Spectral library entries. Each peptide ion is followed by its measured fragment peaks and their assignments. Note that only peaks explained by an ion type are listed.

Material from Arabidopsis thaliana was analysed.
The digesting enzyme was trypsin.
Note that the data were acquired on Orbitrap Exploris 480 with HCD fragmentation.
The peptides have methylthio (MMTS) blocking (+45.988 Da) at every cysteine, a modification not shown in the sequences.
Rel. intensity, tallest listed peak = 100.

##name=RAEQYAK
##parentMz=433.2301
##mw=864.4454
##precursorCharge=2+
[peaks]
129.103; 64 y1-H2O,
130.087; 51 y1-NH3,
136.076; 99 imm Y,
147.113; 62 y1,
200.140; 6 y2-H2O,
201.123; 3 y2-NH3,
211.120; 3 b2-NH3,
218.151; 31 y2,
228.146; 4 b2,
243.128; 9 b4^2+,
357.189; 22 b3,
381.213; 7 y3,
424.225; 2 precursor-H2O^2+,
424.717; 12 precursor-NH3^2+,
457.252; 7 a4,
468.220; 6 b4-NH3,
485.248; 100 b4,
491.264; 2 y4-H2O,
509.278; 3 y4,
620.317; 65 a5,
631.285; 10 b5-NH3,
638.319; 2 y5,
648.311; 80 b5,
691.354; 59 a6,
702.323; 4 b6-NH3,
709.353; 5 y6,
719.349; 61 b6
END
Assignment confidence: 99%

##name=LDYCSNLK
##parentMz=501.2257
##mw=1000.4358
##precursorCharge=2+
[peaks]
129.103; 29 y1-H2O,
130.087; 14 y1-NH3,
136.076; 93 imm Y,
147.113; 27 y1,
200.140; 28 internal NL-CO,
201.124; 66 a2,
202.083; 10 internal SN,
228.135; 20 internal NL,
229.119; 52 b2,
251.104; 14 internal DY-CO,
260.198; 16 y2,
279.098; 14 internal DY,
285.073; 10 internal YC-CO,
313.069; 7 internal YC,
315.167; 5 internal SNL,
351.080; 14 internal CSN,
357.215; 9 y3-NH3,
374.240; 12 y3,
428.096; 6 internal DYC,
436.170; 6 y7-NH3^2+,
444.247; 9 y4-NH3,
461.273; 34 y4,
464.166; 8 internal CSNL,
514.144; 8 internal YCSN,
593.245; 5 y5-NH3,
610.205; 4 b5-H2O,
610.270; 68 y5,
742.258; 10 b6,
756.312; 6 y6-NH3,
773.335; 100 y6,
870.352; 10 y7-H2O,
871.339; 8 y7-NH3,
888.361; 89 y7
END
Assignment confidence: 99%

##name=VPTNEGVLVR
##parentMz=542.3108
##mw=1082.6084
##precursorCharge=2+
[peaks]
158.093; 1 y1-NH3,
169.134; 23 a2,
171.113; 20 internal PT-CO,
175.120; 14 y1,
181.098; 3 internal PT-H2O,
197.129; 14 b2,
199.109; 21 internal PT,
216.099; 3 internal TN,
226.084; 2 internal NE-H2O,
244.094; 2 internal NE,
274.189; 4 y2,
295.140; 4 internal PTN-H2O,
298.177; 2 b3,
313.152; 5 internal PTN,
345.141; 1 internal TNE,
370.246; 1 y3-NH3,
387.273; 14 y3,
435.246; 2 y8-H2O^2+,
442.194; 6 internal PTNE,
444.253; 2 y8^2+,
483.774; 8 y9-H2O^2+,
484.268; 11 y9-NH3^2+,
486.341; 5 y4,
492.779; 100 y9^2+,
533.307; 2 precursor-H2O^2+,
533.801; 4 precursor-NH3^2+,
581.260; 1 b6-NH3,
598.286; 2 b6,
654.395; 2 y6-H2O,
672.406; 23 y6,
697.356; 1 b7,
769.424; 4 y7-NH3,
786.450; 71 y7,
810.436; 2 b8,
869.489; 6 y8-H2O,
870.476; 6 y8-NH3,
887.498; 100 y8,
966.538; 2 y9-H2O,
967.527; 1 y9-NH3,
984.551; 30 y9
END
Assignment confidence: 99%

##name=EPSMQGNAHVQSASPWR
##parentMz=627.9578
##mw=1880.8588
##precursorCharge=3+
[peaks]
175.120; 29 y1,
191.086; 32 internal SM-CO,
199.108; 11 a2,
209.093; 32 b2-H2O,
209.104; 10 internal AH,
219.081; 12 internal SM,
296.125; 100 b3-H2O,
380.168; 13 internal GNAH,
427.165; 12 b4-H2O,
441.226; 8 y3-NH3,
444.195; 7 internal PSMQ,
458.251; 24 y3,
534.275; 35 y9^2+,
545.283; 22 y4,
569.792; 14 y10^2+,
590.270; 13 b11^2+,
616.320; 16 y5,
646.813; 15 y12-NH3^2+,
655.325; 83 y12^2+,
703.354; 57 y6,
710.349; 28 y13-H2O^2+,
710.844; 100 y13-NH3^2+,
719.355; 21 y13^2+,
784.880; 11 y14^2+,
785.374; 12 y14^2+ isotope,
814.386; 12 y7-NH3,
819.877; 12 y15-NH3^2+,
828.390; 34 y15^2+,
831.413; 90 y7,
930.482; 80 y8,
1067.537; 28 y9,
1309.646; 11 y12
END
Assignment confidence: 99%

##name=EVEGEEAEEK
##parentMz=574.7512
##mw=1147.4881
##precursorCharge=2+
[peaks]
129.103; 6 y1-H2O,
130.087; 5 y1-NH3,
147.113; 13 y1,
159.077; 3 internal EG-CO,
169.061; 8 internal EG-H2O,
187.072; 19 internal EG,
201.088; 6 internal EA,
201.124; 100 a2,
211.108; 29 b2-H2O,
229.119; 22 b2,
241.083; 7 internal EE-H2O,
258.146; 13 y2-H2O,
259.093; 7 internal EE,
276.156; 24 y2,
298.104; 13 internal EGE-H2O,
312.119; 6 internal EEA-H2O,
316.115; 10 internal EGE,
330.131; 6 internal EEA,
340.151; 6 b3-H2O,
387.153; 2 internal GEEA,
387.190; 13 y3-H2O,
397.174; 2 b4-H2O,
405.199; 13 y3,
445.158; 4 internal EGEE,
458.226; 3 y4-H2O,
459.174; 2 internal EEAE,
476.237; 28 y4,
587.269; 11 y5-H2O,
605.279; 27 y5,
716.312; 4 y6-H2O,
734.323; 11 y6,
773.331; 6 y7-H2O,
791.344; 71 y7,
902.377; 29 y8-H2O,
920.387; 64 y8,
1019.459; 2 y9
END
Assignment confidence: 99%